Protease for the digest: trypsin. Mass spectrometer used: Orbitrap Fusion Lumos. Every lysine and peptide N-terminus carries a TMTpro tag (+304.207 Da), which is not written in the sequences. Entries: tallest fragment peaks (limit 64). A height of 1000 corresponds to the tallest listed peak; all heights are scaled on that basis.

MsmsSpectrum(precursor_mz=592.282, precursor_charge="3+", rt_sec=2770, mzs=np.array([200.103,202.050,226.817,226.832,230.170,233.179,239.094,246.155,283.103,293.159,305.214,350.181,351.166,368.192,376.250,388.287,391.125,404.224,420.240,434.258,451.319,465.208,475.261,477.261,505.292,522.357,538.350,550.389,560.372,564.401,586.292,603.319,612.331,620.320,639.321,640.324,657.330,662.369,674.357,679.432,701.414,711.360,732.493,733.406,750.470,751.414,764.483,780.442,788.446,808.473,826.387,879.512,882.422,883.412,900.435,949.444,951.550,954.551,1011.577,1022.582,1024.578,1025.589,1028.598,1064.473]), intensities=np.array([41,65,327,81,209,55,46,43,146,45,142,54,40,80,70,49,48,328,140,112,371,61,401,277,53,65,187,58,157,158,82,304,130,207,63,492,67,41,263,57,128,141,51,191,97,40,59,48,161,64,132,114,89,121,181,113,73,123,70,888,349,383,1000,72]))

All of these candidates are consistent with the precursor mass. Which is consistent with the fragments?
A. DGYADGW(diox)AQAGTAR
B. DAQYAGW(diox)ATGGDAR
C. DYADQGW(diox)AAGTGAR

A, that is, DGYADGW(diox)AQAGTAR. Matches among the b and y ions: 13 for A, 2 for B and 4 for C.

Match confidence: probable, 90%
Peak annotations:
246.155 → y2
404.224 → y4
475.261 → y5
603.319 → y6
674.357 → y7
949.444 → y9
1064.473 → y10
420.240 → b1
477.261 → b2
640.324 → b3
711.360 → b4
826.387 → b5
883.412 → b6
586.292 → y6-NH3
293.159 → y6-H2O++
657.330 → y7-NH3
612.331 → a3
391.125 → int. DGW(diox)
305.214 → whole tag